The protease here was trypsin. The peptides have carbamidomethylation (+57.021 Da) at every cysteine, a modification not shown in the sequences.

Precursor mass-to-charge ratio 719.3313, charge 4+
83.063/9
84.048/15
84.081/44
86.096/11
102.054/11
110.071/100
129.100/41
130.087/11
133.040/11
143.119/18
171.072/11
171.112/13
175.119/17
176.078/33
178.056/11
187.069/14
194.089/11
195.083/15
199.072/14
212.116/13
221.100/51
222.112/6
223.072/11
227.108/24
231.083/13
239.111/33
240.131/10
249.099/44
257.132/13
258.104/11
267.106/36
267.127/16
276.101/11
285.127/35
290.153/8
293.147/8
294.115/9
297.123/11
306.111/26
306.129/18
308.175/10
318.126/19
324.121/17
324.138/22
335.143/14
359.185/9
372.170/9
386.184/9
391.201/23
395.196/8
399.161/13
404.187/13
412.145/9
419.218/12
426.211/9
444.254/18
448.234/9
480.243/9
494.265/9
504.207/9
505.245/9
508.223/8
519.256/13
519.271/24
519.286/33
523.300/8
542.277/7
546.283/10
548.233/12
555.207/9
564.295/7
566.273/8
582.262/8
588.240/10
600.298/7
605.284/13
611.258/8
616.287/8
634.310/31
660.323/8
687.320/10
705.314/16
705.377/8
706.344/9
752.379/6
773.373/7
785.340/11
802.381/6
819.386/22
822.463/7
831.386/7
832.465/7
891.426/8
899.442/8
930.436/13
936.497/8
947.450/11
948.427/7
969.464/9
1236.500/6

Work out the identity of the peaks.
175.12 y1 +R, 335.14 y2 +C, 448.23 y3 +L, 519.27 y4 +A, 634.31 y5 +D, 705.31 y6 +A, 819.39 y7 +N, 947.45 y8 +Q, 1236.50 y10 +CE, 948.43 y15(2+), 267.11 b2 +EH, 324.14 b3 +G, 566.27 b5 +LE, 600.30 b16(3+), 318.13 y2-NH3, 616.29 y5-H2O, 687.32 y6-H2O, 802.38 y7-NH3, 930.44 y8-NH3, 249.10 b2-H2O, 306.11 b3-H2O, 419.22 b4-H2O, 548.23 b5-H2O, 605.28 b6-H2O, 102.05 a1, 239.11 a2, 308.18 int. HGL, 386.18 int. FHT, 555.21 int. HCEQ, 84.05 Imm-E-H2O, 86.10 Imm-L/I, 110.07 Imm-H

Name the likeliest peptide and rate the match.
1. EHGLEGVSGLHFHTHCEQNADALCR: 99%

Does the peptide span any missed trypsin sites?
No site was missed.

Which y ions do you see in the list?
y1, y2, y3, y4, y5, y6, y7, y8, y10 and y15.

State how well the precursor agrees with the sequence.
Theoretical m/z = 719.3253, thus error = +8.3 ppm.